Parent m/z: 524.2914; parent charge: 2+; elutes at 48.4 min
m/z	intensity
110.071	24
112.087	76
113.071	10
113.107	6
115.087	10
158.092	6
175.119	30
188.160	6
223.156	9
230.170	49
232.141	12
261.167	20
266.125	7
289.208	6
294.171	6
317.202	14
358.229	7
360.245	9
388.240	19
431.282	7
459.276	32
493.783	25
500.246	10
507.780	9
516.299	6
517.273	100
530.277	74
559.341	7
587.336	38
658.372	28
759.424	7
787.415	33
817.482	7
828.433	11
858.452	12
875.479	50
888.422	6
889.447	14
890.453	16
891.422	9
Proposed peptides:
- [TMT6plex]-TEAEGRR: 0.99
PTMs: a TMT 6/10/11-plex tag on the N-terminus
Molecular formula: C39[13C]4H75N14[15N]O15
Theoretical neutral mass: 1046.5672 Da
Cleavages seen: 3 of 6
Species: Synechococcus elongatus
Neutral mass: 1046.568 Da
Order not shown by the fragments: T1-A3, G5-R6
Assignments:
110.071	24	unknown
112.087	76	immonium R-NH3
113.071	10	unknown
113.107	6	unknown
115.087	10	unknown
158.092	6	y1-NH3
175.119	30	y1
188.160	6	unknown
223.156	9	unknown
230.170	49	cleaved tag
232.141	12	unknown
261.167	20	unknown
266.125	7	unknown
289.208	6	unknown
294.171	6	unknown
317.202	14	unknown
358.229	7	unknown
360.245	9	unknown
388.240	19	y3
431.282	7	unknown
459.276	32	unknown
493.783	25	unknown
500.246	10	y4-NH3
507.780	9	unknown
516.299	6	unknown
517.273	100	y4
530.277	74	unknown
559.341	7	unknown
587.336	38	unknown
658.372	28	unknown
759.424	7	unknown
787.415	33	unknown
817.482	7	unknown
828.433	11	unknown
858.452	12	unknown
875.479	50	unknown
888.422	6	unknown
889.447	14	unknown
890.453	16	unknown
891.422	9	unknown

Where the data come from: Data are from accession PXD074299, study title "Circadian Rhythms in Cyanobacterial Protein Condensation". Biological source: Synechococcus elongatus PCC 7942 = FACHB-805. The sample: strain: PCC 7942; time: dawn; extract: soluble supernatant fraction. Protease: trypsin. MS/MS on Orbitrap Fusion Lumos, fragmentation by HCD.